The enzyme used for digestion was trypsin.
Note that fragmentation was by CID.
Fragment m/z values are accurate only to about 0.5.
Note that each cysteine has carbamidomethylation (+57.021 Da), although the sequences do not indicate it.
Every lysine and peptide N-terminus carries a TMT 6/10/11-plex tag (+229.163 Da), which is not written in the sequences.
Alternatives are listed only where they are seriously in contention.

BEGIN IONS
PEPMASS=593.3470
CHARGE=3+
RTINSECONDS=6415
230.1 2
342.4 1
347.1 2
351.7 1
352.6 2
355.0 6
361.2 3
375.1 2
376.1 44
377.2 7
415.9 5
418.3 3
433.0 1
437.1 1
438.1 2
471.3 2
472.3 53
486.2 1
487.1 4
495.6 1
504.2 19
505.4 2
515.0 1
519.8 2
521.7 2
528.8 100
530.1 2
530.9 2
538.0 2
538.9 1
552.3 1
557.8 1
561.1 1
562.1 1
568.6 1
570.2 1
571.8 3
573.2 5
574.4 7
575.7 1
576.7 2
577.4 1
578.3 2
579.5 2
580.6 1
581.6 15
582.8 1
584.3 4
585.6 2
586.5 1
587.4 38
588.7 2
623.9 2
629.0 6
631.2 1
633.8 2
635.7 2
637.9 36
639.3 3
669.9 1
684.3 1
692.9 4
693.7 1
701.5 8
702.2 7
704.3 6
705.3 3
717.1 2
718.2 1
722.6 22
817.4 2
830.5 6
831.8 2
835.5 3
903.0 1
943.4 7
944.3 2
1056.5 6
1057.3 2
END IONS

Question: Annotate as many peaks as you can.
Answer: 376.1 = y1 +K; 504.2 = y2 +Q; 835.5 = y5 +LMS; 418.3 = y5^2+; 830.5 = b7; 415.9 = b7^2+; 943.4 = b8 +L; 472.3 = b8^2+; 1056.5 = b9 +L; 528.8 = b9^2+; 637.9 = b11^2+ +MS; 701.5 = b12^2+ +Q; 573.2 = y3-18; 704.3 = y4-18; 692.9 = b12-18^2+; 722.6 = y12-18^2+ or y4; 587.4 = p-18^3+; 377.2 = y1 13C; 505.4 = y2 13C; 944.3 = b8 13C

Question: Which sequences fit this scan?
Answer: SAVGSAQLLMSQK
Confidence: 99%